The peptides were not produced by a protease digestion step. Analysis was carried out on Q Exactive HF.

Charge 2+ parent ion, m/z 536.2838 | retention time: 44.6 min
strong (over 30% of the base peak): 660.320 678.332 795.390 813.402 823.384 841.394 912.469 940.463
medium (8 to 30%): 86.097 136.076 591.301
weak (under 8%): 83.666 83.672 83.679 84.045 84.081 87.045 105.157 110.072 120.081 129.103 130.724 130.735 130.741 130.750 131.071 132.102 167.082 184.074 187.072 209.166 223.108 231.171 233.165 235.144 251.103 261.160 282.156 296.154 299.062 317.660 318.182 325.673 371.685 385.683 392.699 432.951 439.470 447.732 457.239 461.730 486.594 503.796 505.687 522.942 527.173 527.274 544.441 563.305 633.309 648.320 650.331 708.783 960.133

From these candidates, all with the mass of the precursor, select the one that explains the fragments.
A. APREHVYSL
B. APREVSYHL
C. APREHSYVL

Selected: C, APREHSYVL. Matched b and y ions by option: 4 for A, 2 for B and 7 for C.

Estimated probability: 0.90
Fragment annotation: 841.394 (b7); 813.402 (a7); 678.332 (b6); 660.320 (b6-H2O); 823.384 (b7-H2O); 912.469 (a8); 940.463 (b8); 136.076 (Imm-Y); 86.097 (Imm-L/I); 591.301 (b5); 231.171 (y2); 296.154 (b5^2); 251.103 (SY internal); 461.730 (b8-H2O^2); 132.102 (y1); 110.072 (Imm-H); 223.108 (SY-CO internal); 563.305 (a5); 527.274 (precursor-H2O^2); 84.045 (Imm-E-H2O)